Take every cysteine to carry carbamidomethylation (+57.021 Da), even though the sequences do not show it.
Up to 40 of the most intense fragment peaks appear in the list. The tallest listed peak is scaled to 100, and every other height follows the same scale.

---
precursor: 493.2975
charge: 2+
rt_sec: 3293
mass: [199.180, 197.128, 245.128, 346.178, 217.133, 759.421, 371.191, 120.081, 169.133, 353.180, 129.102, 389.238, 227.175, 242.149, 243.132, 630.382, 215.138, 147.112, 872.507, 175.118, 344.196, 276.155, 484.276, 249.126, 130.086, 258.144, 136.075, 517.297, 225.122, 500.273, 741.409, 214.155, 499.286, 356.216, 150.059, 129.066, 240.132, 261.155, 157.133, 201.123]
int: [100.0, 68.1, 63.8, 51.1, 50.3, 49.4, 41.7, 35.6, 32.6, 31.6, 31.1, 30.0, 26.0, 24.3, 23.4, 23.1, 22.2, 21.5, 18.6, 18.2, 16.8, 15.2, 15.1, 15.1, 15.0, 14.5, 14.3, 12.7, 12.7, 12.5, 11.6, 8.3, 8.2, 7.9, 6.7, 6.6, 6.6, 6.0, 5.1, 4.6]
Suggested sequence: LLEIQIEK (99%)
Formula: C45H80N10O14
Monoisotopic mass: 984.5855 Da
Error: -5.2 ppm
Bonds covered: 7 of 7
From protein: Centromere protein H (Cenph, Q9QYM8)
Species: Mus musculus
Measured neutral mass: 984.580 Da
Order taken from the database: none
Peaks accounted for: 129.102 [y1-H2O], 130.086 [y1-NH3], 147.112 [y1], 199.180 [a2], 227.175 [b2], 258.144 [y2-H2O], 276.155 [y2], 353.180 [int(EIQ-H2O)], 356.216 [b3], 371.191 [int(EIQ)], 389.238 [y3], 484.276 [int(LEIQ)], 499.286 [y4-H2O], 500.273 [y4-NH3], 517.297 [y4], 630.382 [y5], 741.409 [y6-H2O], 759.421 [y6], 872.507 [y7]

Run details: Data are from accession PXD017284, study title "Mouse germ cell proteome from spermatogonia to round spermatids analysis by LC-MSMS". The sample is from Mus musculus. The sample: material: male germ cells; fraction: fraction 2. Digestion protease: trypsin. Acquisition details: instrument Q Exactive HF, fragmentation HCD.